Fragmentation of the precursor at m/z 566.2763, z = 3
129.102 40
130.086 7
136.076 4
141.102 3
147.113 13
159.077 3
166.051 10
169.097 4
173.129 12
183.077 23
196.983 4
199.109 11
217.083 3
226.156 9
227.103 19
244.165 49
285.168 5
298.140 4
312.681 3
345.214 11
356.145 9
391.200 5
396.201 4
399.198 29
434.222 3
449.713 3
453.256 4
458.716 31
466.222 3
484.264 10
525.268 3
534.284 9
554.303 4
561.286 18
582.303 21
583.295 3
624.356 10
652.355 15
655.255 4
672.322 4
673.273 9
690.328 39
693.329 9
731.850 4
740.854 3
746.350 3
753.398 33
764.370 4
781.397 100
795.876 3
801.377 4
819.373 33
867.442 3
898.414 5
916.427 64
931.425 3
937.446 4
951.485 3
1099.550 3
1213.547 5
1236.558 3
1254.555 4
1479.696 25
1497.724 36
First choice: AQQRPAEPEESETPK
Conf.: high, 99%
Close rivals: -
Modified residues: none | Theoretical neutral mass: 1695.8064 Da | Precursor error: +0.4 ppm | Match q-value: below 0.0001 | Protein's organism: Sordaria macrospora | Neutral mass: 1695.807 Da | Order taken from the database: A1-Q2, Q3-R4, P5-A6, S11-E12
Peak assignments:
129.102 40 y1-H2O
130.086 7 y1-NH3
136.076 4 ?
141.102 3 PA-CO internal
147.113 13 y1
159.077 3 ?
166.051 10 ?
169.097 4 PA internal
173.129 12 ?
183.077 23 b2-NH3
196.983 4 ?
199.109 11 TP internal
217.083 3 ES internal
226.156 9 y2-H2O
227.103 19 EP internal
244.165 49 y2
285.168 5 QR internal
298.140 4 PAE internal
312.681 3 ?
345.214 11 y3
356.145 9 EPE internal
391.200 5 b7++
396.201 4 ?
399.198 29 ?
434.222 3 ?
449.713 3 y8-H2O++
453.256 4 QRPA internal
458.716 31 y8++
466.222 3 ?
484.264 10 b4
525.268 3 ?
534.284 9 ?
554.303 4 ?
561.286 18 y5
582.303 21 ?
583.295 3 ?
624.356 10 a6
652.355 15 b6
655.255 4 ?
672.322 4 y6-H2O
673.273 9 PEESET internal
690.328 39 y6
693.329 9 ?
731.850 4 ?
740.854 3 y13-NH3++
746.350 3 ?
753.398 33 a7
764.370 4 b7-NH3
781.397 100 b7
795.876 3 ?
801.377 4 ?
819.373 33 y7
867.442 3 ?
898.414 5 y8-H2O
916.427 64 y8
931.425 3 ?
937.446 4 ?
951.485 3 ?
1099.550 3 ?
1213.547 5 y11
1236.558 3 ?
1254.555 4 ?
1479.696 25 y13-H2O
1497.724 36 y13

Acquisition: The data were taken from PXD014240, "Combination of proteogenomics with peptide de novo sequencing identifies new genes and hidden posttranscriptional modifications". Taxonomy: Sordaria macrospora. Conditions of this sample: strain: R19027 (wild type); genotype: wild type; genome: PRJNA391581; material: mycelium; time: 7 days; medium: BMM liquid medium; method: trypsin digestion, pH 8. Digested with trypsin.